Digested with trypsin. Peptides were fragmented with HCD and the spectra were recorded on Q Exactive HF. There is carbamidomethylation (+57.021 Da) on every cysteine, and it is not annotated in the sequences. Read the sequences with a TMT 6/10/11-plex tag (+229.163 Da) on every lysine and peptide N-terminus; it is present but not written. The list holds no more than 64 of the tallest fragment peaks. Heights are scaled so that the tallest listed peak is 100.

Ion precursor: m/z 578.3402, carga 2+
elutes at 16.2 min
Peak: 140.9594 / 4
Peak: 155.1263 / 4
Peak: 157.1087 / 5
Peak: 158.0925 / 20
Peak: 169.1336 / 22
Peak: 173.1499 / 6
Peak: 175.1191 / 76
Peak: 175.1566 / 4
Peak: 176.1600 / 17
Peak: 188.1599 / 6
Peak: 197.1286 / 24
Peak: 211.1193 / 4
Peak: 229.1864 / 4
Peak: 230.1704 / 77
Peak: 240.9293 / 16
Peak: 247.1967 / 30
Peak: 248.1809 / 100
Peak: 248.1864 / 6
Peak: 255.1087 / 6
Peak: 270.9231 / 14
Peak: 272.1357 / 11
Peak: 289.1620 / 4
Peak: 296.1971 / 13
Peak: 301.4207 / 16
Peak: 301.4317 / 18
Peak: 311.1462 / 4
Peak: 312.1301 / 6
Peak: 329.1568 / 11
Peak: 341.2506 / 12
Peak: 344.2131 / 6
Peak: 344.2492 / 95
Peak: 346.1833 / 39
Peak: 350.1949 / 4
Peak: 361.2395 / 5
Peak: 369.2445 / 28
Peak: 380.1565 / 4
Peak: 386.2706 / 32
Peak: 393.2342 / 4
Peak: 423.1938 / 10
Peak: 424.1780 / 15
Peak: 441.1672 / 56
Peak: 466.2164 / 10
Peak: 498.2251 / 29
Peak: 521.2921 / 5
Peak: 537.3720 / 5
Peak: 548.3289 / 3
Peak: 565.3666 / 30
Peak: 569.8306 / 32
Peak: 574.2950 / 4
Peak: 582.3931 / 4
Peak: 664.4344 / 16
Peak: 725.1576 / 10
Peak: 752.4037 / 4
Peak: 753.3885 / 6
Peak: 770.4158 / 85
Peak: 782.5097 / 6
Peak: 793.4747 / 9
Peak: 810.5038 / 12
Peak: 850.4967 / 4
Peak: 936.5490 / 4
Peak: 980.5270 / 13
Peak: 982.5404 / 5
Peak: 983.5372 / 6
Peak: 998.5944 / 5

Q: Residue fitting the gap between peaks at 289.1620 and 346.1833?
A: The difference is 57.0213, which corresponds to glycine (G), residue mass 57.0215.

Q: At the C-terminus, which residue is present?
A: The residue is arginine (R).

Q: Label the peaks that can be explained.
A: 175.1191 y1, 289.1620 y2, 346.1833 y3, 574.2950 y5, 770.4158 y7, 386.2706 b1, 582.3931 b3, 810.5038 b5, 157.1087 y1-H2O, 158.0925 y1-NH3, 272.1357 y2-NH3, 329.1568 y3-NH3, 752.4037 y7-H2O, 753.3885 y7-NH3, 565.3666 b3-NH3, 664.4344 b4-NH3, 793.4747 b5-NH3, 850.4967 b6-NH3, 782.5097 a5, 569.8306 parent-NH3++, 296.1971 int PVV, 230.1704 cleaved tag

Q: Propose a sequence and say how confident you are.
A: RPVVEGNR 90%

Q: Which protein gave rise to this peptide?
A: Phospholipase D1 (Pld1, Q9Z280), residues 391 to 398.

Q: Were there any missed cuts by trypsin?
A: Missed cleavages: none.

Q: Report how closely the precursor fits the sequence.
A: The calculated m/z comes out at 578.3434, for an error of -5.6 ppm.